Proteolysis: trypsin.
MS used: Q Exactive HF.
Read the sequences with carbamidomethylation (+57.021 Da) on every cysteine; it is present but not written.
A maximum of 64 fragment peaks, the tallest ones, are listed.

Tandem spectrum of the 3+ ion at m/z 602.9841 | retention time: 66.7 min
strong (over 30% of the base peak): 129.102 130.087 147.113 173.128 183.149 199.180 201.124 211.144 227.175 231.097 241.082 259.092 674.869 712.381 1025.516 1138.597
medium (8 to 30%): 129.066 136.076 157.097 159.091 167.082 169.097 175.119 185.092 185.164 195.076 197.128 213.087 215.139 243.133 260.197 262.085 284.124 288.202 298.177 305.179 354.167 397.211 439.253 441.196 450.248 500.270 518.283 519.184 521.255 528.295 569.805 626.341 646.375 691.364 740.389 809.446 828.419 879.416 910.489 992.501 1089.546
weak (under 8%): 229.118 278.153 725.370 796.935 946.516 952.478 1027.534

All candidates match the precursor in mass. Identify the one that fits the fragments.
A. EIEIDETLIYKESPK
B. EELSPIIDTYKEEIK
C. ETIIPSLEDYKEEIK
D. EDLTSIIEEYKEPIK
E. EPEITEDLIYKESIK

Best fit: B

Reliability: 0.99
Peak labels:
| m/z | ion |
|---|---|
| 129.102 | y1-H2O |
| 1138.597 | y9 |
| 1025.516 | y8 |
| 147.113 | y1 |
| 231.097 | a2 |
| 674.869 | y11++ |
| 130.087 | y1-NH3 |
| 259.092 | b2 |
| 241.082 | b2-H2O |
| 569.805 | y9++ |
| 136.076 | imm. Y |
| 260.197 | y2 |
| 910.489 | y7 |
| 298.177 | int LSP |
| 354.167 | b3-H2O |
| 646.375 | y5 |
| 809.446 | y6 |
| 439.253 | int PIID |
| 500.270 | y4-H2O |
| 441.196 | b4-H2O |
| 626.341 | y10++ |
| 518.283 | y4 |